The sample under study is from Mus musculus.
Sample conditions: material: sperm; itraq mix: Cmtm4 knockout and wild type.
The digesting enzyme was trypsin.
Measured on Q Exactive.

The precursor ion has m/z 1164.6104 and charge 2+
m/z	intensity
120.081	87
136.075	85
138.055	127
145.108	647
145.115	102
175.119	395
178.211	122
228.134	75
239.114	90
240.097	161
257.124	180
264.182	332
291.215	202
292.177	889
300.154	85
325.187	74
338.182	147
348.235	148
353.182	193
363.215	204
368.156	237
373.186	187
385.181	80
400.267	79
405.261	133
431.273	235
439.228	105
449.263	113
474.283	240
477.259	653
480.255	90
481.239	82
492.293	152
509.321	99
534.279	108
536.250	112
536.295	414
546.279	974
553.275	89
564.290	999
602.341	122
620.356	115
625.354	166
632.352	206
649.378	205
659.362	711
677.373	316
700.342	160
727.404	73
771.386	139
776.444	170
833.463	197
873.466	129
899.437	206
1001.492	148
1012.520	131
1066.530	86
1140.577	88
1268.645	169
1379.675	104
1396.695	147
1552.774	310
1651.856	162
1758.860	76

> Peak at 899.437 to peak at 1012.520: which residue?
That is a gap of 113.083, so it matches leucine or isoleucine (L/I) (residue mass 113.084).

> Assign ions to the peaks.
120.081 -> imm F; 136.075 -> imm Y; 145.108 -> tag ion; 175.119 -> y1+; 228.134 -> internal VQ; 257.124 -> internal QQ; 264.182 -> a1+; 292.177 -> b1+; 338.182 -> y2+; 363.215 -> b2+; 385.181 -> internal QQQ; 439.228 -> y3+; 449.263 -> a3+; 477.259 -> b3+; 536.250 -> y4-NH3+; 536.295 -> a4+; 546.279 -> b4-H2O+; 553.275 -> y4+; 564.290 -> b4+; 649.378 -> a5+; 659.362 -> b5-H2O+; 677.373 -> b5+; 700.342 -> y5+; 771.386 -> y6+; 776.444 -> b6+; 833.463 -> b7+; 899.437 -> y7+; 1012.520 -> y8+; 1140.577 -> y9+; 1268.645 -> y10+; 1379.675 -> y11-NH3+; 1396.695 -> y11+; 1552.774 -> y13+; 1651.856 -> y14+

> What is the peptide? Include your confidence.
(itraq4)-FANSLVGVQQQLQAFNTYR
ID confidence: high

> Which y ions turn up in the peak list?
y1, y2, y3, y4, y5, y6, y7, y8, y9, y10, y11, y13 and y14.

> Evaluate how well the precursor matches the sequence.
By calculation the m/z is 1164.6145, which means an error of -3.5 ppm.